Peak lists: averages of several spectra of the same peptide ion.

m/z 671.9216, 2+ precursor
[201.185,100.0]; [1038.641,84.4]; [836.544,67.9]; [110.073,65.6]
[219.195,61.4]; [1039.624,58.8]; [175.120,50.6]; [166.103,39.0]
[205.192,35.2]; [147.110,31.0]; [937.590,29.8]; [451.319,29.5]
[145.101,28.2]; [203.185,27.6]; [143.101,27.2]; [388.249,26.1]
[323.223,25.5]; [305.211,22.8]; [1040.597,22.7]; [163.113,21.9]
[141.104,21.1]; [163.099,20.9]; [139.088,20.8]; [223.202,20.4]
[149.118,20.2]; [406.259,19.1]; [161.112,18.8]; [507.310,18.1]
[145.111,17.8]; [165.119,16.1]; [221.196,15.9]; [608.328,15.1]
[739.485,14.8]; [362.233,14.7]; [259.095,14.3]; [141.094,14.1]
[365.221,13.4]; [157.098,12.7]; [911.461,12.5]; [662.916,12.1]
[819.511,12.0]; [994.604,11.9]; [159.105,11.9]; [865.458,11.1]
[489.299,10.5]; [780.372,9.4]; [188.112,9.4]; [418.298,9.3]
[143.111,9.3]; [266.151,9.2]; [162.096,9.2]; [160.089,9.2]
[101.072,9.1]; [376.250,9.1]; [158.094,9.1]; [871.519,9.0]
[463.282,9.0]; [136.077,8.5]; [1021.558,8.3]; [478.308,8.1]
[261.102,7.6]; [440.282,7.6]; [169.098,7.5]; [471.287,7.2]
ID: (+304.21)-TTPPAVLLAR (confidence 0.99)
Formula: C54[13C]7H107N16[15N]O16
Theoretical neutral mass: 1341.8287 Da
Share of listed intensity explained: 20%
Backbone bonds with an ion: 5 of 9
From protein: Transcriptional regulatory protein RstA (rstA, P52108)
Matched peaks: 175.120 = y1; 739.485 = y7; 836.544 = y8; 937.590 = y9; 406.259 = b1; 507.310 = b2; 871.519 = b6; 158.094 = y1-NH3; 819.511 = y8-NH3; 489.299 = b2-H2O; 662.916 = parent-H2O++; 305.211 = cleaved tag

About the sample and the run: Organism: Escherichia coli. The technique used to fragment the peptides was HCD.